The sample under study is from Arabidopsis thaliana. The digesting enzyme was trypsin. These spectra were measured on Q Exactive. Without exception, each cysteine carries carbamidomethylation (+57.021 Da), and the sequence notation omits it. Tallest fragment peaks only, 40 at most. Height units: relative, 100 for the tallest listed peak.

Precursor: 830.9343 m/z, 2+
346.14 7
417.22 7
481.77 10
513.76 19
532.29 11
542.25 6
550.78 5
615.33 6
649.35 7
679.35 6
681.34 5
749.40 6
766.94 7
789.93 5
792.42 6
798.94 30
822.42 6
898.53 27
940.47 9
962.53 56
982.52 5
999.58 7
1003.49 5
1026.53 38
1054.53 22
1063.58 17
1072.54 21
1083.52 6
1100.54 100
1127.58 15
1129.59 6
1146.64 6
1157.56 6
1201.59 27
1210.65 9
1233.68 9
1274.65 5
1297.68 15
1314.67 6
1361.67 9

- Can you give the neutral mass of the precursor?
  1659.854 Da, obtained as 2 × (m/z − 1.00728).

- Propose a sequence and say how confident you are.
  - VTVSFTPHLM(+15.99)PM(+15.99)IR 99%

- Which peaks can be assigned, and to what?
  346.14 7 none
417.22 7 none
481.77 10 y(8)-CH4SO²⁺
513.76 19 y(8)²⁺
532.29 11 y(4)
542.25 6 none
550.78 5 none
615.33 6 y(5)-CH4SO
649.35 7 y(11)-CH4SO²⁺
679.35 6 none
681.34 5 y(11)²⁺
749.40 6 none
766.94 7 none
789.93 5 none
792.42 6 y(6)
798.94 30 precursor-CH4SO²⁺
822.42 6 precursor-NH3²⁺
898.53 27 none
940.47 9 none
962.53 56 y(8)-CH4SO
982.52 5 b(9)
999.58 7 none
1003.49 5 none
1026.53 38 y(8)
1054.53 22 none
1063.58 17 y(9)-CH4SO
1072.54 21 none
1083.52 6 none
1100.54 100 none
1127.58 15 y(9)
1129.59 6 b(10)
1146.64 6 none
1157.56 6 none
1201.59 27 none
1210.65 9 y(10)-CH4SO
1233.68 9 none
1274.65 5 y(10)
1297.68 15 y(11)-CH4SO
1314.67 6 none
1361.67 9 y(11)